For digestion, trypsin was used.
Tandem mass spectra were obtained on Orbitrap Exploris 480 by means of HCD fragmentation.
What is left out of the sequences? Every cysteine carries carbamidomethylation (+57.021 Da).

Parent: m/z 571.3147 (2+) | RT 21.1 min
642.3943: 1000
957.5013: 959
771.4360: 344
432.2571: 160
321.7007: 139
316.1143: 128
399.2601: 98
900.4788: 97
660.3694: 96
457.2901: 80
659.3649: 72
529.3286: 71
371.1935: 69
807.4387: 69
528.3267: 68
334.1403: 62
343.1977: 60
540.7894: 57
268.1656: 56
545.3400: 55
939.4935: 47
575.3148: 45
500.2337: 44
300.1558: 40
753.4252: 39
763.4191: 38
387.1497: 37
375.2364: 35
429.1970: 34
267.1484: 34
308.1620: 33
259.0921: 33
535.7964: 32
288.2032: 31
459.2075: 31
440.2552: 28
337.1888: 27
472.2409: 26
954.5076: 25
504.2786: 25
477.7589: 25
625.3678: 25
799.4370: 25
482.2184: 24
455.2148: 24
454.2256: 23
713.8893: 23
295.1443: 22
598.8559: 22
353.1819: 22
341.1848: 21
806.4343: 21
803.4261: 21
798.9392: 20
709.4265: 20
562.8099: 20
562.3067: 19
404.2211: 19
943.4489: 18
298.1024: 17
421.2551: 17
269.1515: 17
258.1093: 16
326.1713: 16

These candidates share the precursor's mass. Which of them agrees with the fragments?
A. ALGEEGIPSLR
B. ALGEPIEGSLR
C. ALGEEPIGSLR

(C)
b and y ions matched: 10 for A, 8 for B and 12 for C.

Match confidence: firm, 99%
Ions assigned:
m/z 259.0921: EE internal
m/z 268.1656: PIG internal
m/z 288.2032: y2
m/z 298.1024: GEE-H2O internal
m/z 300.1558: LGE internal
m/z 316.1143: GEE internal
m/z 321.7007: y6++
m/z 343.1977: a4
m/z 353.1819: b4-H2O
m/z 371.1935: b4
m/z 375.2364: y3
m/z 429.1970: LGEE internal
m/z 432.2571: y4
m/z 472.2409: a5
m/z 500.2337: b5
m/z 535.7964: y10++
m/z 545.3400: y5
m/z 562.3067: prec-H2O++
m/z 562.8099: prec-H2O++ isotope
m/z 625.3678: y6-NH3
m/z 642.3943: y6
m/z 753.4252: y7-H2O
m/z 771.4360: y7
m/z 900.4788: y8
m/z 939.4935: y9-H2O
m/z 957.5013: y9